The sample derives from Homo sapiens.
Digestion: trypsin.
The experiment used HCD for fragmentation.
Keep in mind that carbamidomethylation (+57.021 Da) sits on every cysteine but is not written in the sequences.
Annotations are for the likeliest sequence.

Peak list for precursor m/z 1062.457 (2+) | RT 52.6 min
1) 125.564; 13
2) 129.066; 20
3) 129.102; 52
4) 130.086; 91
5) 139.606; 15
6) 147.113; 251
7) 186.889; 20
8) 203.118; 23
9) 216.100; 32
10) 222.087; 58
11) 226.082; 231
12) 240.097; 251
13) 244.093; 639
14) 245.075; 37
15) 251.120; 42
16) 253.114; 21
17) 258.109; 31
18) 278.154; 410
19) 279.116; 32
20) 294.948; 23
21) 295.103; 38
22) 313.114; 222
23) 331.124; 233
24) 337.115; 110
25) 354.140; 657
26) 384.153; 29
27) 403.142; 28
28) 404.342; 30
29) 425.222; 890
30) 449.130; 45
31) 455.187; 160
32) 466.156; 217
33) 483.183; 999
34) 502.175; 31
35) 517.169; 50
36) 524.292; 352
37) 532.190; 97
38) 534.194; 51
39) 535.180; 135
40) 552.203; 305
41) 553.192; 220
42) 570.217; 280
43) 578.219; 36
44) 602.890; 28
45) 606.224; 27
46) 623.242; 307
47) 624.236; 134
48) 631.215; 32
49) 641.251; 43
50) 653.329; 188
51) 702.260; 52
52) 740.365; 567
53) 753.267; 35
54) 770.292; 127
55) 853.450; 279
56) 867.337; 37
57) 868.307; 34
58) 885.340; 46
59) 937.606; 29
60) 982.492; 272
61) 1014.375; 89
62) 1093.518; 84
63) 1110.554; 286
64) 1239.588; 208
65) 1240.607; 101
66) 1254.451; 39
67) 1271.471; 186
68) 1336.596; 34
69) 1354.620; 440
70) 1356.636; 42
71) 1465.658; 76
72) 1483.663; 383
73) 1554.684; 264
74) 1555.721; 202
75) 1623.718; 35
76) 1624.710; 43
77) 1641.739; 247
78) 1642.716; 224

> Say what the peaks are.
129.10	y1-H2O
130.09	y1-NH3
147.11	y1
216.10	internal-NE-CO
222.09	b2-H2O
226.08	internal-NE-H2O
240.10	b2
244.09	internal-NE
245.08	internal-ED
251.12	internal-FM-CO
258.11	internal-EQ
278.15	y2
279.12	internal-FM
313.11	internal-NES-H2O
331.12	internal-NES
337.12	b3-NH3
354.14	b3
425.22	y3
455.19	a4
466.16	b4-NH3
483.18	b4
502.18	internal-EDEQ
524.29	y4
552.20	b5-H2O
553.19	b5-NH3
570.22	b5
623.24	b6-H2O
624.24	b6-NH3
641.25	b6
653.33	y5
740.37	y6
753.27	b7-NH3
770.29	b7
853.45	y7
868.31	b8-NH3
982.49	y8
1014.38	b9
1093.52	y9-NH3
1110.55	y9
1239.59	y10
1254.45	b11-NH3
1271.47	b11
1336.60	y11-H2O
1354.62	y11
1465.66	y12-H2O
1483.66	y12
1554.68	y13
1623.72	y14-H2O
1624.71	y14-NH3
1641.74	y14

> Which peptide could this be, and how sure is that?
[Gln->pyro-Glu]-QQNESAEDEQELSEVFMK
Estimated probability: 0.99
Other candidates: -